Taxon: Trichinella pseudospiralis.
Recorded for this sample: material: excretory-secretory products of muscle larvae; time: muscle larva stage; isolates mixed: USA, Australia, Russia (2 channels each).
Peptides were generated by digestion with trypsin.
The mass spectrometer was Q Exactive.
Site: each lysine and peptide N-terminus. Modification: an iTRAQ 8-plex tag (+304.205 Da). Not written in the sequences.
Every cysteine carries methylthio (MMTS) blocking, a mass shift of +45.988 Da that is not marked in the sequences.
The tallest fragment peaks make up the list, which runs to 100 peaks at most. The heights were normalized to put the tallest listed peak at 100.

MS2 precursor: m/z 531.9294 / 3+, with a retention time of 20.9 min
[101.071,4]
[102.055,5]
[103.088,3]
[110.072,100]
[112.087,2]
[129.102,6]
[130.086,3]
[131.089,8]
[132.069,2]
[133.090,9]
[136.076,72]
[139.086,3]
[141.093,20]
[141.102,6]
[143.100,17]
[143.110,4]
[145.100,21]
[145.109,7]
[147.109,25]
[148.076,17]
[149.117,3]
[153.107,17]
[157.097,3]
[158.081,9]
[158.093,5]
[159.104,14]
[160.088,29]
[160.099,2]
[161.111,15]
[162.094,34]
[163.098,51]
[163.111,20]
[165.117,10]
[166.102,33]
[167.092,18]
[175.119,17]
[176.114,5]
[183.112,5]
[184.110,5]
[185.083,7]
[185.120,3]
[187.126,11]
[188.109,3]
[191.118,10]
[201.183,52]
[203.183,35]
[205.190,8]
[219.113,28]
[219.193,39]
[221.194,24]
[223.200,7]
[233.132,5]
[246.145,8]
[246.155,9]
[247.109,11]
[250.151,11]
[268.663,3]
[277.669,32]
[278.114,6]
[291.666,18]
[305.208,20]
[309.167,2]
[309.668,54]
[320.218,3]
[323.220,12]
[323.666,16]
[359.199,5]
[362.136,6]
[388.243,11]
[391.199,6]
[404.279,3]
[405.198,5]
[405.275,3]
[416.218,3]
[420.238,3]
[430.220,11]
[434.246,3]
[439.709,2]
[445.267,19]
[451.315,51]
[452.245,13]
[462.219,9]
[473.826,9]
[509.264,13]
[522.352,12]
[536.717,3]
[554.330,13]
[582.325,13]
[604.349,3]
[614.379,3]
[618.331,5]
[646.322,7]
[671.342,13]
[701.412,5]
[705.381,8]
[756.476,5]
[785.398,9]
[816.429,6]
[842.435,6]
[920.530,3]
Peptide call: M[Oxidation]GHYNCAK
Confidence in the match: near certain
Modified residues: oxidation on M1; Formula: C53[13C]14H108N18[15N]2O18S3; Theoretical neutral mass: 1592.7723 Da; Error: -3.7 ppm; Bonds covered: 7 of 7; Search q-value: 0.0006; Observed mass: 1592.766 Da; Order not fixed by the main ion series: none
Assignments: 451.315 is y1 +K; 522.352 is y2 +A; 671.342 is y3 +C; 785.398 is y4 +N; 452.245 is b1 +M[Oxidation]; 509.264 is b2 +G; 646.322 is b3 +H; 323.666 is b3(2+); 405.198 is b4(2+) +Y; 462.219 is b5(2+) +N; 536.717 is b6(2+) +C; 445.267 is b2-64; 582.325 is b3-64; 618.331 is a3; 110.072 is immonium H; 136.076 is immonium Y; 305.208 is tag ion